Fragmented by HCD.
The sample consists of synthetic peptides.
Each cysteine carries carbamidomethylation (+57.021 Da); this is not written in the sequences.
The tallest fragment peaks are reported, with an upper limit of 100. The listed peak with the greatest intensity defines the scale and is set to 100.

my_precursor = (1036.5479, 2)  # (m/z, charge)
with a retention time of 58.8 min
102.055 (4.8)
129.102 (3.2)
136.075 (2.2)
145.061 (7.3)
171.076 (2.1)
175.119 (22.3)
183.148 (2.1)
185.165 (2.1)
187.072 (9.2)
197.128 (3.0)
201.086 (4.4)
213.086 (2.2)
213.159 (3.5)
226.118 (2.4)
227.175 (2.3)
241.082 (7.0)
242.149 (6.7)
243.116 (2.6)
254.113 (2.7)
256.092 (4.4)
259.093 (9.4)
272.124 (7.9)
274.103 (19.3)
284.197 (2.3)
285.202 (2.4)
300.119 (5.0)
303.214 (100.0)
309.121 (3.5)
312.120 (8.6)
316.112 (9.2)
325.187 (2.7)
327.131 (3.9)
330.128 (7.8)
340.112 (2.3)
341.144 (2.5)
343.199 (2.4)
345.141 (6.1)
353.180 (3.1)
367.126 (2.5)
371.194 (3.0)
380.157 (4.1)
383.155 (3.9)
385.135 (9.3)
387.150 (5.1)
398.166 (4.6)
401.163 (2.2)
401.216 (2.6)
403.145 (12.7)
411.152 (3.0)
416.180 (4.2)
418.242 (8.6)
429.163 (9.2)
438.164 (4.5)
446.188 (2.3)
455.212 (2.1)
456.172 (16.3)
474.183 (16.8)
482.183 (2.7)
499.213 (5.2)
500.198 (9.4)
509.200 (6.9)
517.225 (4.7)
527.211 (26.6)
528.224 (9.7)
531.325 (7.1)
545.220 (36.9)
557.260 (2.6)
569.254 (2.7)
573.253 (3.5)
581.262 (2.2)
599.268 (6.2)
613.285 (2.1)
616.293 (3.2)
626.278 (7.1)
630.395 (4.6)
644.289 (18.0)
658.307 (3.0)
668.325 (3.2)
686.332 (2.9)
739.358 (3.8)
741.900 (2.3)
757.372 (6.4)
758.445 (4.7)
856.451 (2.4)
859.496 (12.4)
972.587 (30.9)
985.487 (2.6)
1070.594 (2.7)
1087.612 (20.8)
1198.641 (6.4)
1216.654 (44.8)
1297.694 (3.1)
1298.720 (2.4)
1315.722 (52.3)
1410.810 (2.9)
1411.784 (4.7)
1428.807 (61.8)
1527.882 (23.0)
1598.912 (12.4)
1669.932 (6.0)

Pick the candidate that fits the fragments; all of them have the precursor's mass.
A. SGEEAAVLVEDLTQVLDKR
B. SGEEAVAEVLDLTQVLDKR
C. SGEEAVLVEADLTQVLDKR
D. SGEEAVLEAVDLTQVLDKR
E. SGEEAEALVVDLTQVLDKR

A, SGEEAAVLVEDLTQVLDKR. The matched b and y ions number 22 for A, 19 for B, 18 for C, 18 for D and 16 for E.

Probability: 99%
Ion assignments:
102.055,imm E
145.061,b2
175.119,y1
185.165,internal VL-28
187.072,internal GE
201.086,internal EA
213.159,internal VL
241.082,internal EE-18
242.149,internal AAV
254.113,internal EAA-18
256.092,b3-18
259.093,internal EE
272.124,internal EAA
274.103,b3
284.197,internal AVL
285.202,y2-18
303.214,y2
312.120,internal EEA-18
316.112,internal GEE
325.187,internal LTQ-18
330.128,internal EEA
343.199,internal LTQ
371.194,internal EAAV
385.135,b4-18
387.150,internal GEEA
401.216,y3-17
403.145,b4
418.242,y3
446.188,a5
456.172,b5-18
474.183,b5
517.225,a6
527.211,b6-18
531.325,y4
545.220,b6
616.293,a7
626.278,b7-18
630.395,y5
644.289,b7
739.358,b8-18
757.372,b8
758.445,y6
859.496,y7
972.587,y8
985.487,b10
1070.594,y9-17
1087.612,y9
1198.641,y10-18
1216.654,y10
1315.722,y11
1411.784,y12-17
1428.807,y12
1527.882,y13
1598.912,y14